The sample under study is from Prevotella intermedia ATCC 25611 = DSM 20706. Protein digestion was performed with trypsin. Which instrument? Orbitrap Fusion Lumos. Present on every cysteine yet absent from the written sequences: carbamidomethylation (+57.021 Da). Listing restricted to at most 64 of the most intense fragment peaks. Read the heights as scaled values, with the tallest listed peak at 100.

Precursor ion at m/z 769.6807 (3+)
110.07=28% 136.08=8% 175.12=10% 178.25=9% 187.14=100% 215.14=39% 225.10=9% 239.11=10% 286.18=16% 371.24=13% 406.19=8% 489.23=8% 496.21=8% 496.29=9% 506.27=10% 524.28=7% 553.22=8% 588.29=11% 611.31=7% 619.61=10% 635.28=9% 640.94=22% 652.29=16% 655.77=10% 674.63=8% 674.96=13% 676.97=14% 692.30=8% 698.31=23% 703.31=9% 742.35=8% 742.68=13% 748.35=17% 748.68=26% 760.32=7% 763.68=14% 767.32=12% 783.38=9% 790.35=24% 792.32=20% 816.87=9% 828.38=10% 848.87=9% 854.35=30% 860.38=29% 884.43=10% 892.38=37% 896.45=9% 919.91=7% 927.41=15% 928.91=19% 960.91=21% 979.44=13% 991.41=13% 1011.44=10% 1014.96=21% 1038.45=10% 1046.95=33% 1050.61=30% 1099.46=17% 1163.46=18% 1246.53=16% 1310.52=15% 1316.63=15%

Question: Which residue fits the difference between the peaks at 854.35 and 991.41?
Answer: It works out to 137.06, which fits histidine (H) (residue mass 137.06).

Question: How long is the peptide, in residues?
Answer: It contains 20 residues.

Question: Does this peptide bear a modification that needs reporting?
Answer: Yes. Modification entry: oxidation on M17.

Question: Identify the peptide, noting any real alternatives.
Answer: TIATHSLCIFGDHSDVM(ox)ACR, probability 0.99

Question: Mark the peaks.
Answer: 110.07 [immonium H] | 175.12 [y1] | 187.14 [a2] | 215.14 [b2] | 225.10 [int HS] | 239.11 [int TH] | 286.18 [b3] | 406.19 [y3] | 489.23 [y4-CH4SO] | 496.21 [y8++] | 496.29 [a5] | 506.27 [b5-H2O] | 524.28 [b5] | 553.22 [y4] | 588.29 [y5-CH4SO] | 611.31 [b6] | 652.29 [y5] | 655.77 [y11++] | 674.63 [y17+++] | 674.96 [y17+++ iso1] | 698.31 [y18+++] | 748.35 [p-CH4SO+++] | 748.68 [p-CH4SO+++ iso1] | 760.32 [y13-CH4SO++] | 763.68 [p-H2O+++] | 767.32 [y6] | 790.35 [y7-CH4SO] | 792.32 [y13++] | 816.87 [y14-CH4SO++] | 828.38 [b15++] | 848.87 [y14++] | 854.35 [y7] | 860.38 [y15-CH4SO++] | 884.43 [b8] | 892.38 [y15++] | 927.41 [y8-CH4SO] | 928.91 [y16-CH4SO++] | 960.91 [y16++] | 979.44 [y17-CH4SO++] | 991.41 [y8] | 1011.44 [y17++] | 1014.96 [y18-CH4SO++] | 1038.45 [y18-NH3++] | 1046.95 [y18++] | 1099.46 [y10-CH4SO] | 1163.46 [y10] | 1246.53 [y11-CH4SO] | 1310.52 [y11] | 1316.63 [b12]